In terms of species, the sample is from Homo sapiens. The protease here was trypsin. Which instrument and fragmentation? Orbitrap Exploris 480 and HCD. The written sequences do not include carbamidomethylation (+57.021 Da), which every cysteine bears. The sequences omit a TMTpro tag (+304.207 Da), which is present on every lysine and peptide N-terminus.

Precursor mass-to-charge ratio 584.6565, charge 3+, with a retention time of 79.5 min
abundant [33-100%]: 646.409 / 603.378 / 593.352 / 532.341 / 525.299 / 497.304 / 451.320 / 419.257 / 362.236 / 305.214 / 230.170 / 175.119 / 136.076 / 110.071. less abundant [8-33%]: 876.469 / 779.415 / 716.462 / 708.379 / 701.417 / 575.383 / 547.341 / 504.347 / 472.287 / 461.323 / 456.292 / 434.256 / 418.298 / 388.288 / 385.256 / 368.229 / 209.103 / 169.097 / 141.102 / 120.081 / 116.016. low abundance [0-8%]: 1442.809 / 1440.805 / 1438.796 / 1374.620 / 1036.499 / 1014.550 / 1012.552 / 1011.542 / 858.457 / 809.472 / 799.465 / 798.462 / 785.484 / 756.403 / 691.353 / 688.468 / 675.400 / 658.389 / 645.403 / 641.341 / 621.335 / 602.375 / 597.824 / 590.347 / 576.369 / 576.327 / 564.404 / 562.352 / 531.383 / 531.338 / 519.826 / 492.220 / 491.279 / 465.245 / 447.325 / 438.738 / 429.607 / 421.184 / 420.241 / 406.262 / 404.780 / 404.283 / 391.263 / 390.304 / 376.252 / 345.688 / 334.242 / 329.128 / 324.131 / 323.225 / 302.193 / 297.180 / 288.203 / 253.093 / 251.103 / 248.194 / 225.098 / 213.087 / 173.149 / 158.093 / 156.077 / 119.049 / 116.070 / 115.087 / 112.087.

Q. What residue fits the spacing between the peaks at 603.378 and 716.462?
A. Observed 113.084, residue mass 113.084, matched to leucine or isoleucine (L/I).

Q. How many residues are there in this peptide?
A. 13 residues in total.

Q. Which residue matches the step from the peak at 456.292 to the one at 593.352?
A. The gap equals 137.060 and corresponds to histidine (H), which has a residue mass of 137.059.

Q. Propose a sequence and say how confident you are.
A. NLALCPAN[Deamidated]HAPLR
Match confidence: 99%

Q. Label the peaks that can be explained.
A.
mz,ion
110.071,H immonium
112.087,R-NH3 immonium
141.102,internal PA-CO
158.093,y1-NH3
169.097,internal PA
175.119,y1
209.103,internal HA
225.098,internal N[Deamidated]H-CO
253.093,internal N[Deamidated]H
288.203,y2
297.180,y5(2+)
305.214,tag ion
324.131,internal AN[Deamidated]H
329.128,internal CPA
368.229,y3-NH3
385.256,y3
391.263,a1
419.257,b1
421.184,internal PAN[Deamidated]H
438.738,y8(2+)
456.292,y4
492.220,internal PAN[Deamidated]HA
504.347,a2
532.341,b2
575.383,a3
576.327,y5-NH3
593.352,y5
603.378,b3
688.468,a4
691.353,y6-NH3
708.379,y6
716.462,b4
779.415,y7
876.469,y8
1036.499,y9

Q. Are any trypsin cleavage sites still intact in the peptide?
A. No missed cleavages.

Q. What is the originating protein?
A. Catenin beta-1 (CTNNB1, P35222), residues 516 to 528.

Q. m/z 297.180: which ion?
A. The peak at m/z 297.180 is the ion y5(2+), which here means the last 5 residues (HAPLR), charge 2+.

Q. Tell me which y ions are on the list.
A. y1, y2, y3, y4, y5, y6, y7, y8 and y9.